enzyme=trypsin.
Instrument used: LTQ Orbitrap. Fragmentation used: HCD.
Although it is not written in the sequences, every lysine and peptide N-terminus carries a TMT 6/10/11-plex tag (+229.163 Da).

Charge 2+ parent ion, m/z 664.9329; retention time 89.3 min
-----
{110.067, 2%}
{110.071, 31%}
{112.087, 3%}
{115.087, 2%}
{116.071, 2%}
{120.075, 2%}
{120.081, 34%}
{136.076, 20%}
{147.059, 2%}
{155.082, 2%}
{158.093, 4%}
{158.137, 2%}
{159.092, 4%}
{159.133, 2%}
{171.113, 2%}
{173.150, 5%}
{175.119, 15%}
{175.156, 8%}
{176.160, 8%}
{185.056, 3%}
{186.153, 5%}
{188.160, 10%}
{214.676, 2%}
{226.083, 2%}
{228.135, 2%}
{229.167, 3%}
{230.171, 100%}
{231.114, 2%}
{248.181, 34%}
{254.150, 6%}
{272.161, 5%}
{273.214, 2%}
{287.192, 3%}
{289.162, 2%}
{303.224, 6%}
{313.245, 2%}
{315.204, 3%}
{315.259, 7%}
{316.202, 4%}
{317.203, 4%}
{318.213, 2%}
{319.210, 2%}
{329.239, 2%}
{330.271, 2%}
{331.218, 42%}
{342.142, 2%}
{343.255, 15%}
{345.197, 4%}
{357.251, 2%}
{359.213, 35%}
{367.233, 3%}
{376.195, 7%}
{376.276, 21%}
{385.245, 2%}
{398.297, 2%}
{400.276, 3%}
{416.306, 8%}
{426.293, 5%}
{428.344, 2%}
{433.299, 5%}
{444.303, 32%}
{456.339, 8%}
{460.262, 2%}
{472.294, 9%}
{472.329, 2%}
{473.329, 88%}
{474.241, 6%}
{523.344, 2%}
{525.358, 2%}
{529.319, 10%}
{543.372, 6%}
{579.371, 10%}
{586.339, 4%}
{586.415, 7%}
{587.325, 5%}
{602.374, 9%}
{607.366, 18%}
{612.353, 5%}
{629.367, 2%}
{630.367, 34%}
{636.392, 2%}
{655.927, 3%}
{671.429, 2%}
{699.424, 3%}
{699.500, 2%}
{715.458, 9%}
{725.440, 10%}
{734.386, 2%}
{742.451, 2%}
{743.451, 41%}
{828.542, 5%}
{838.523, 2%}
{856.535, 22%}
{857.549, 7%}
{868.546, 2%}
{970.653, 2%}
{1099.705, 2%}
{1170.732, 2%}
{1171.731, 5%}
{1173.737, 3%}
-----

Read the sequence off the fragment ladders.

The precursor sits at m/z 664.9329 with charge 2+, so the neutral mass is 1327.851 Da.

y series, C-terminal residue first, counted from water plus a proton (19.018):
y1 376.276: +357.258 = K(+229.16)
y2 473.329: +97.053 = P
y3 586.415: +113.086 = L/I
y4 699.500: +113.085 = L/I
y ion 970.653: +271.153 = a stretch of undetermined residues
Interval from the last y ion to the full peptide (MH+): 358.21 = E with the terminal +229.16

The b ladder begins at 1.007 (a proton) and is read from the N-terminus:
b1 359.213: +358.206 = E with the terminal +229.16
b2 472.294: +113.081 = L/I
b3 529.319: +57.025 = G
b4 630.367: +101.048 = T
b5 743.451: +113.084 = L/I
b6 856.535: +113.084 = L/I
Interval from the last b ion to the full peptide (MH+ less H2O): 454.31 = a gap consistent with K(+229.16) + P

ELGTLIPK matches; calculated mass 1327.848 Da. The mass differences alone cannot distinguish L from I.

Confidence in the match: 99%
Ion assignments:
| m/z | ion |
|---|---|
| 376.276 | y1 +K |
| 473.329 | y2 +P |
| 586.415 | y3 +I |
| 699.500 | y4 +L |
| 970.653 | y7 +LGT |
| 359.213 | b1 +E |
| 472.294 | b2 +L |
| 529.319 | b3 +G |
| 630.367 | b4 +T |
| 743.451 | b5 +L |
| 856.535 | b6 +I |
| 612.353 | b4-H2O |
| 725.440 | b5-H2O |
| 838.523 | b6-H2O |
| 331.218 | a1 |
| 444.303 | a2 |
| 602.374 | a4 |
| 715.458 | a5 |
| 828.542 | a6 |
| 655.927 | parent-H2O^2 |
| 171.113 | internal LG |
| 254.150 | internal LGT-H2O |
| 272.161 | internal LGT |
| 385.245 | internal LGTL |
| 230.171 | whole tag |